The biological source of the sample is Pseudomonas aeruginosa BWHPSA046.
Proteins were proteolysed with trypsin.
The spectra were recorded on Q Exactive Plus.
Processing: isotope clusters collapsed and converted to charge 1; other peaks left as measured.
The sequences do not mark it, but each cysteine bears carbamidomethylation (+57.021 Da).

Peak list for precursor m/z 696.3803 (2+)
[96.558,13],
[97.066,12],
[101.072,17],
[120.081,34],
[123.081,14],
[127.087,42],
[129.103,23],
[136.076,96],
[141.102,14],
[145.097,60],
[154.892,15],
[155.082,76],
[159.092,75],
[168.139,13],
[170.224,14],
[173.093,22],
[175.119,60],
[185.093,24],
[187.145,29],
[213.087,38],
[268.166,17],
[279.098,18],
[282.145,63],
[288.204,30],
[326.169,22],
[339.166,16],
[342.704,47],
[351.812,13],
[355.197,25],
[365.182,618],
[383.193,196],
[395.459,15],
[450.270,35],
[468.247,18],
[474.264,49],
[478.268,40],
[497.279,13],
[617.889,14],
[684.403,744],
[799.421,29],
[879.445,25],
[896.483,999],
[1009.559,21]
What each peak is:
- 101.07: Q immonium
- 145.10: internal AT-CO
- 155.08: internal AT-H2O
- 173.09: internal AT
- 175.12: y1
- 185.09: internal PD-CO
- 213.09: internal PD
- 268.17: internal PIG
- 282.15: b3
- 288.20: y2
- 326.17: internal LPD
- 342.70: y6(2+)
- 355.20: a4
- 365.18: b4-H2O
- 383.19: b4
- 474.26: y4
- 478.27: b5-H2O
- 684.40: y6
- 799.42: y7
- 879.45: y8-NH3
- 896.48: y8
- 1009.56: y9
Proposed peptides:
1) (-17.03)-QVATLPDPIGEIR	0.99
Calculated mass: 1390.7456 Da | Matched intensity: 86% | Bond coverage: 8 of 12 | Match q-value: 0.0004 | Protein match: Gamma-glutamyl phosphate reductase (proA, Q9HX20) | Species: Pseudomonas aeruginosa | Precursor neutral mass: 1390.746 Da | Order not shown by the fragments: Q1-A3, P8-I9, G10-E11